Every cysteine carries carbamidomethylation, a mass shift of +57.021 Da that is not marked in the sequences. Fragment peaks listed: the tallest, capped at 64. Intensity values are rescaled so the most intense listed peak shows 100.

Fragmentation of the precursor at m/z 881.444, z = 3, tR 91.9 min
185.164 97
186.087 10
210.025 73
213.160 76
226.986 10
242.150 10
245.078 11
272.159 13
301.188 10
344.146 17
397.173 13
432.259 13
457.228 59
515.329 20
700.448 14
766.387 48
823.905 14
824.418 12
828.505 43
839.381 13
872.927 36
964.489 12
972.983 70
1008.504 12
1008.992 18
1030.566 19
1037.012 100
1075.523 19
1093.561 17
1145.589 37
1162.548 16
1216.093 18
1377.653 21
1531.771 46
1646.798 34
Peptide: IVEDLGAGQLDGETVDSDQGKGALVR
Posterior probability: 0.90
Calculated mass: 2641.3195 Da; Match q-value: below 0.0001; Source protein: Lipoprotein (PA3698, Q9HXU2); Measured neutral mass: 2641.310 Da; Residues whose order the peaks leave open: I1-V2, E3-D4, G8-L10, G12-V15, S17-D18, G20-K21, G22-R26
Fragment matches:
515.329: y5
700.448: y7
828.505: y8
1030.566: y10
1145.589: y11
1531.771: y15
766.387: y15++
1646.798: y16
823.905: y16++
972.983: y19++
1008.504: y20++
1037.012: y21++
1093.561: y22++
213.160: b2
457.228: b4
185.164: a2
186.087: int. GQ
242.150: int. QL
245.078: int. ED
344.146: int. VED

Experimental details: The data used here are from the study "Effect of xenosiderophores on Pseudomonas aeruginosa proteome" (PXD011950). Sample: Pseudomonas aeruginosa PAO1. Sample conditions: strain: PAO1; material: cell lysate; medium: iron-starvation medium. Digestion was done with trypsin. Measured on Q Exactive.